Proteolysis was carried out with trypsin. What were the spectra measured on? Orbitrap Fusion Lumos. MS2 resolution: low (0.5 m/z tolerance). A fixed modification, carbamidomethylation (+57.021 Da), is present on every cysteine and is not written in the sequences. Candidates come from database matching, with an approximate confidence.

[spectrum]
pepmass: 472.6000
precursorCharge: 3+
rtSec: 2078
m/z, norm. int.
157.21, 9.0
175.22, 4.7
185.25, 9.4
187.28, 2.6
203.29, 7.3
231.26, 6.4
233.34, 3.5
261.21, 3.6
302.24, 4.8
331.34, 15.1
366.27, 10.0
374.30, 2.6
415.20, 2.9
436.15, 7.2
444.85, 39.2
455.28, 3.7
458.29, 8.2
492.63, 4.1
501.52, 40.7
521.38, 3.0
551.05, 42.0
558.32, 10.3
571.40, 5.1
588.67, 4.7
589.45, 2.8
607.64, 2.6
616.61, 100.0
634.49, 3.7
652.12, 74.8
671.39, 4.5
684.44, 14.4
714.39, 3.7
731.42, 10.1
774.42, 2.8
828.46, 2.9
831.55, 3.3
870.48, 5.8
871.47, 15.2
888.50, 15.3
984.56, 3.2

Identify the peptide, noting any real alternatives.
1) LAMVLPTMIDRR [confident]

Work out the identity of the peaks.
616.61: y10++ | 652.12: y11++ | 551.05: y9++ | 501.52: y8++ | 444.85: y7++ | 888.50: y7 | 871.47: y7-NH3 | 331.34: y2 | 185.25: b2 | 157.21: a2 or y1-H2O | 175.22: y1 | 415.20: b4

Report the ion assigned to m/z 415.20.
The peak at m/z 415.20 is b4: the first 4 residues (LAMV), charge 1+.

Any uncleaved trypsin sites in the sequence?
1 left uncut: after R11.